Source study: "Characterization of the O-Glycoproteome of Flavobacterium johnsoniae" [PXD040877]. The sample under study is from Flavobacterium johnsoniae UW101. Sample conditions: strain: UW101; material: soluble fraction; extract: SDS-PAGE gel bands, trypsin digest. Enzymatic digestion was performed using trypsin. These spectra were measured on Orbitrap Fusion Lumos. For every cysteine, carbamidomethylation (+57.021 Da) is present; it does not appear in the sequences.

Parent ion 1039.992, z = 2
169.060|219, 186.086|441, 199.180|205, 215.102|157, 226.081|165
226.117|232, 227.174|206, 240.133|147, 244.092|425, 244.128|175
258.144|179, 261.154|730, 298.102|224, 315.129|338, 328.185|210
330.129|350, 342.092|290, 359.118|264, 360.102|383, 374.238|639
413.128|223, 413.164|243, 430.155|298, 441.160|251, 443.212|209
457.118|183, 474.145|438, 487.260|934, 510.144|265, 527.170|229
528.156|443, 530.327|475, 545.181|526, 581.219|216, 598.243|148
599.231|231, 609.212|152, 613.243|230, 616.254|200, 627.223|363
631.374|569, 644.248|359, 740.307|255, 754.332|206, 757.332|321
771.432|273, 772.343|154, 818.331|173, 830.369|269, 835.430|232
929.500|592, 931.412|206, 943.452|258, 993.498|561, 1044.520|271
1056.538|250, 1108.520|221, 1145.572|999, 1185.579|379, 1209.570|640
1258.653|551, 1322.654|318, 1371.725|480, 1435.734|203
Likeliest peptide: ANEDDVLITDGTGM(ox)TGVINK [confident]
Modifications: oxidation on M14 | Elemental formula: C85H143N23O35S | Monoisotopic mass: 2077.9838 Da | Bonds covered: 14 of 19 | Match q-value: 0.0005 | Protein: Aminotransferase, class V (Fjoh_2795, A5FG50) | Species: Flavobacterium johnsoniae | Neutral mass: 2077.969 Da | Cleavage: one end was not made by the enzyme | Residues whose order the peaks leave open: A1-N2, G11-T12, G13-M14, G16-V17, N19-K20
Ion assignments:
| m/z | ion |
|---|---|
| 261.154 | y2 |
| 374.238 | y3 |
| 530.327 | y5 |
| 631.374 | y6 |
| 835.430 | y8 |
| 993.498 | y10 |
| 1108.520 | y11 |
| 1209.570 | y12 |
| 1322.654 | y13 |
| 1435.734 | y14 |
| 186.086 | b2 |
| 315.129 | b3 |
| 430.155 | b4 |
| 545.181 | b5 |
| 644.248 | b6 |
| 757.332 | b7 |
| 244.128 | y2-NH3 |
| 771.432 | y8-CH4SO |
| 929.500 | y10-CH4SO |
| 1044.520 | y11-CH4SO |
| 1145.572 | y12-CH4SO |
| 1258.653 | y13-CH4SO |
| 169.060 | b2-NH3 |
| 298.102 | b3-NH3 |
| 413.128 | b4-NH3 |
| 527.170 | b5-H2O |
| 528.156 | b5-NH3 |
| 627.223 | b6-NH3 |
| 740.307 | b7-NH3 |
| 616.254 | a6 |
| 199.180 | int(LI-CO) |
| 215.102 | int(DV) |
| 226.081 | int(NE-H2O) |
| 227.174 | int(LI) |
| 240.133 | int(TGV-H2O) |
| 244.092 | int(NE) |
| 258.144 | int(TGV) |
| 328.185 | int(DVL) |
| 330.129 | int(DDV) |
| 342.092 | int(EDD-H2O) |
| 359.118 | int(NED) |
| 360.102 | int(EDD) |
| 443.212 | int(DDVL) |
| 474.145 | int(NEDD) |